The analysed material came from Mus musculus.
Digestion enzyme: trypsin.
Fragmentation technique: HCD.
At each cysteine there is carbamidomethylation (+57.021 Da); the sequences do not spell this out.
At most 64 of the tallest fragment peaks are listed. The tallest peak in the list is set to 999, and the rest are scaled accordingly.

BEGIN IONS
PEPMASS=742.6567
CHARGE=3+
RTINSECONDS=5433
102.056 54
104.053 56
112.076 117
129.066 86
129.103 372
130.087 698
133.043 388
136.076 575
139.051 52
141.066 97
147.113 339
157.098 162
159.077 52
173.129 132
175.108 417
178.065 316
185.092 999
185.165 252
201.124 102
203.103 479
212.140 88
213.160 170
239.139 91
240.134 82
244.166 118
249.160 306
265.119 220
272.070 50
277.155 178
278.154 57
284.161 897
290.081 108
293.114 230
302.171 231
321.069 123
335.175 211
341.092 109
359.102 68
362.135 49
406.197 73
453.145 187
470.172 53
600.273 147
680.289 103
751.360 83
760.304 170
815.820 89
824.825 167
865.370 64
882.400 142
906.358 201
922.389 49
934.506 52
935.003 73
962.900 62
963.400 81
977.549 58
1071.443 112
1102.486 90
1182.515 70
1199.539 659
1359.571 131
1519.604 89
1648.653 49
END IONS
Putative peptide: TTVLYECCPGYMRMEGMK (very high, 99%)
Modifications: only the fixed ones; Chemical formula: C93H148N24O29S5; Calculated monoisotopic mass: 2224.9448 Da; Error: +1.6 ppm; Backbone bonds with an ion: 13 of 17; From protein: Periostin (Postn, Q62009); Residues: 75-92; Protein's organism: Mus musculus; Measured neutral mass: 2224.948 Da; Residues the ladder does not order: G10-Y11, R13-E15
Ions assigned:
ion	m/z
y1	147.113
y2	278.154
y3	335.175
y6	751.360
y7	882.400
y9	1102.486
y10	1199.539
y10^2+	600.273
y11	1359.571
y11^2+	680.289
y12	1519.604
y12^2+	760.304
y13	1648.653
y13^2+	824.825
y14^2+	906.358
y15^2+	962.900
b2	203.103
b3	302.171
y1-H2O	129.103
y1-NH3	130.087
y7-NH3	865.370
y10-NH3	1182.515
y13-H2O^2+	815.820
b2-H2O	185.092
b3-H2O	284.161
a2	175.108
internal-TV-CO	173.129
internal-VL-CO	185.165
internal-TV	201.124
internal-VL	213.160
internal-LY-CO	249.160
internal-YE-CO	265.119
internal-EC-H2O	272.070
internal-LY	277.155
internal-EC	290.081
internal-YE	293.114
internal-CC	321.069
internal-LYE	406.197
internal-YEC	453.145
imm(E)	102.056
imm(M)	104.053
imm(C(cam))	133.043
imm(Y)	136.076
y15^2+ 13C	963.400